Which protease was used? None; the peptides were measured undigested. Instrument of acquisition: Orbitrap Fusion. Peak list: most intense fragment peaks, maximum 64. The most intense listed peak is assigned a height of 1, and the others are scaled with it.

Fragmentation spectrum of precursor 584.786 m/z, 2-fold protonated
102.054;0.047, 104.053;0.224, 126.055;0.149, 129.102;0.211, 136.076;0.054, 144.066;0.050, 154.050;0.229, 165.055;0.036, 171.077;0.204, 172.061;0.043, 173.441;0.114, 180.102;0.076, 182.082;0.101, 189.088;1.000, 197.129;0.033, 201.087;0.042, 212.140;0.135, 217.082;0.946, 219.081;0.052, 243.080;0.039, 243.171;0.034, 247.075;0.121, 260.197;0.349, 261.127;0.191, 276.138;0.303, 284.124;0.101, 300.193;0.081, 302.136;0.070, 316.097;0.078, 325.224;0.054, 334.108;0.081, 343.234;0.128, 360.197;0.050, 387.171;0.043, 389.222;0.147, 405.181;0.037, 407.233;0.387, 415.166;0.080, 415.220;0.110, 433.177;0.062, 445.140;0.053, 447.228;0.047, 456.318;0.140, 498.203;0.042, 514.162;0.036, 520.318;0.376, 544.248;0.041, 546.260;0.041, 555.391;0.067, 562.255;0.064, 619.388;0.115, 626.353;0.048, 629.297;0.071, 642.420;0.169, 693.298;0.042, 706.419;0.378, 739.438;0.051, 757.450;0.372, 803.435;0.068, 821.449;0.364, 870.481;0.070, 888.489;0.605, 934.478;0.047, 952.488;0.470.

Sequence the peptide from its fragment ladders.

The precursor has m/z 584.786 and charge 2+, which gives a neutral mass of 1167.557 Da.

y ladder as read from the C-terminus, with water plus a proton (19.018) as the base:
y2 260.197: +241.179 = a gap (could be K + L/I, in either order)
y3 407.233: +147.036 = M(+15.99)
y4 520.318: +113.085 = L/I
y5 619.388: +99.070 = V
y6 706.419: +87.031 = S
y7 821.449: +115.030 = D
y8 952.488: +131.039 = M
Difference between MH+ and the last y ion: 216.08 = a gap (could be C + L/I, or D + T, or E + S, in either order)

That gives (216.08 Da)MDSVLM[+15.9949](241.179 Da); these steps do not settle the rest. L stands for leucine or isoleucine, which have the same mass.

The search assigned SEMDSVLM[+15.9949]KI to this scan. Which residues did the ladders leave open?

216.08: SE, 216.075 by calculation
241.179: KI, 241.179 by calculation
The whole peptide comes to 1167.552 Da, against 1167.557 measured.

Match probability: 0.99
Fragment assignments:
102.054	imm. E
104.053	imm. M
189.088	a2
217.082	b2
219.081	MD-28 internal
243.171	y2-17
247.075	MD internal
260.197	y2
261.127	LM[+15.9949] internal
276.138	M[+15.9949]K internal
284.124	DSV-18 internal
300.193	SVL internal
302.136	DSV internal
316.097	MDS-18 internal
334.108	MDS internal
343.234	y3-64
360.197	VLM[+15.9949] internal
389.222	y3-18
407.233	y3
415.220	DSVL internal
433.177	MDSV internal
445.140	b4-18
447.228	SVLM[+15.9949] internal
456.318	y4-64
520.318	y4
555.391	y5-64
619.388	y5
642.420	y6-64
706.419	y6
757.450	y7-64
803.435	y7-18
821.449	y7
888.489	y8-64
934.478	y8-18
952.488	y8